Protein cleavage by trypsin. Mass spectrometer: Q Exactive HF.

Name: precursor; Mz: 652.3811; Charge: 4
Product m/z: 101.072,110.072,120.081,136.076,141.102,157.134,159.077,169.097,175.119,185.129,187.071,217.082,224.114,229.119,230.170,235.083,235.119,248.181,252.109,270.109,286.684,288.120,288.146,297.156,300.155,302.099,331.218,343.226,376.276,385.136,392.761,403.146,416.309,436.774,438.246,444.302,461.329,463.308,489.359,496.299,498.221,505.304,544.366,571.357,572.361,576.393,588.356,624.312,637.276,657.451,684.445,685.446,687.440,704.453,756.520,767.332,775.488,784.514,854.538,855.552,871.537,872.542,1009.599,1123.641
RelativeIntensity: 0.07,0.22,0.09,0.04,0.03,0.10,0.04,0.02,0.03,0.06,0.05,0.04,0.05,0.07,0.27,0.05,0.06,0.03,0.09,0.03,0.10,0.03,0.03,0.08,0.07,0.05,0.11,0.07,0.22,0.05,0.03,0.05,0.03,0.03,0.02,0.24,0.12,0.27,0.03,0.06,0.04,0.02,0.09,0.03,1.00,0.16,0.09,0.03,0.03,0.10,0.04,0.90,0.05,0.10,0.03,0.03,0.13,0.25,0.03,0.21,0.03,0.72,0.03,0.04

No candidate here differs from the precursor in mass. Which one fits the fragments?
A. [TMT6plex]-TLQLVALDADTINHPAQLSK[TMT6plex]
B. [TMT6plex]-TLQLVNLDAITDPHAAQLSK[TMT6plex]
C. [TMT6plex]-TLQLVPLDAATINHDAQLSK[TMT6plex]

[TMT6plex]-TLQLVALDADTINHPAQLSK[TMT6plex], candidate A. Matched b and y ions by option: 16 for A, 10 for B and 10 for C.

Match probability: 99%
Assigned peaks: immonium Q = 101.072; immonium H = 110.072; internal PA-CO = 141.102; internal AL-CO = 157.134; internal DA-CO = 159.077; internal PA = 169.097; internal AL = 185.129; internal DA = 187.071; internal DT = 217.082; internal NH-CO = 224.114; internal LD = 229.119; cleaved tag = 230.170; internal HP = 235.119; internal NH = 252.109; internal ADT-H2O = 270.109; internal ADT = 288.120; internal PAQ = 297.156; internal ALD = 300.155; internal DAD = 302.099; b1+ = 331.218; y1+ = 376.276; internal DADT = 403.146; a2+ = 416.309; y6++ = 436.774; b2+ = 444.302; y2+ = 463.308; y7-H2O++ = 496.299; y7++ = 505.304; a3+ = 544.366; b3+ = 572.361; y3+ = 576.393; a4+ = 657.451; b4+ = 685.446; y4+ = 704.453; a5+ = 756.520; y5+ = 775.488; b5+ = 784.514; y6-H2O+ = 854.538; b6+ = 855.552; y6+ = 872.542; y7+ = 1009.599; y8+ = 1123.641